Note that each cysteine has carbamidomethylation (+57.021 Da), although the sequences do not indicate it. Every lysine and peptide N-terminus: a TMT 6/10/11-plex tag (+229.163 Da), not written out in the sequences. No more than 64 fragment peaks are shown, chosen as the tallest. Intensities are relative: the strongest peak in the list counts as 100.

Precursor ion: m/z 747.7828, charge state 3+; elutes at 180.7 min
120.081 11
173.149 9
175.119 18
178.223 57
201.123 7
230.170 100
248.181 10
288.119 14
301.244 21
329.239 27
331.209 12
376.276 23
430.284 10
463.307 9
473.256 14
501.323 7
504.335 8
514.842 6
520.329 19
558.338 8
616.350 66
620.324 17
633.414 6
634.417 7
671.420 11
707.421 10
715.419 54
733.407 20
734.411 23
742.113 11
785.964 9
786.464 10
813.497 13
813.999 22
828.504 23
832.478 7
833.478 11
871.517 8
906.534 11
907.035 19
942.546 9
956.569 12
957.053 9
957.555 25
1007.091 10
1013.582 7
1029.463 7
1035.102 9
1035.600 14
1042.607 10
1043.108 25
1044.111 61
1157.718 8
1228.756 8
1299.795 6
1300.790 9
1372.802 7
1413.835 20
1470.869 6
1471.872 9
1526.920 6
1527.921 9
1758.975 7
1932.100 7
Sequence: VTADVINAAEKLQVVGR, 99%
Calculated monoisotopic mass: 2240.3258 Da; Mass error: +0.3 ppm; Intensity explained: 55%; Cleavages seen: 15 of 16; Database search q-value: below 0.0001; Taxon: Mus musculus; Measured neutral mass: 2240.327 Da; Order taken from the database: V15-G16
Annotation: 175.119 (y1); 230.170 (tag ion); 288.119 (internal TAD); 301.244 (a1); 329.239 (b1); 331.209 (y3); 430.284 (b2); 501.323 (b3); 514.842 (y7^2+); 558.338 (y5); 616.350 (b4); 671.420 (y6); 707.421 (y11^2+); 715.419 (b5); 742.113 (prec-NH3^3+); 785.964 (b11^2+); 786.464 (b11^2+ iso1); 813.497 (y13^2+); 813.999 (y13^2+ iso1); 828.504 (b6); 906.534 (b13^2+); 907.035 (b13^2+ iso1); 942.546 (b7); 957.053 (y16^2+); 1013.582 (b8); 1157.718 (y8); 1228.756 (y9); 1299.795 (y10); 1300.790 (y10 iso1); 1413.835 (y11); 1526.920 (y12); 1527.921 (y12 iso1)

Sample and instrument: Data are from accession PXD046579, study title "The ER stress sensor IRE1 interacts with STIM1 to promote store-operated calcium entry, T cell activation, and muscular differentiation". Material from Mus musculus was analysed. Phosphoproteomic comparison of IRE1 knockout mouse embryonic fibroblasts with knockout cells re-expressing HA-tagged IRE1, grown in 25 mM glucose medium. Biological replicates of both genotypes were TMT-labelled, pooled and analysed in a single multiplexed run after phosphopeptide enrichment. Experimental condition: strain: mouse embryonic fibroblasts; material: cells; medium: 25 mM glucose medium; extract: Fe-NTA phosphopeptide enrichment; mixed genotypes: IRE1 knockout and IRE1 knockout with IRE1-HA re-expression. Cleavage enzyme: trypsin. The instrument in this experiment was Orbitrap Fusion Lumos; ions were fragmented by HCD.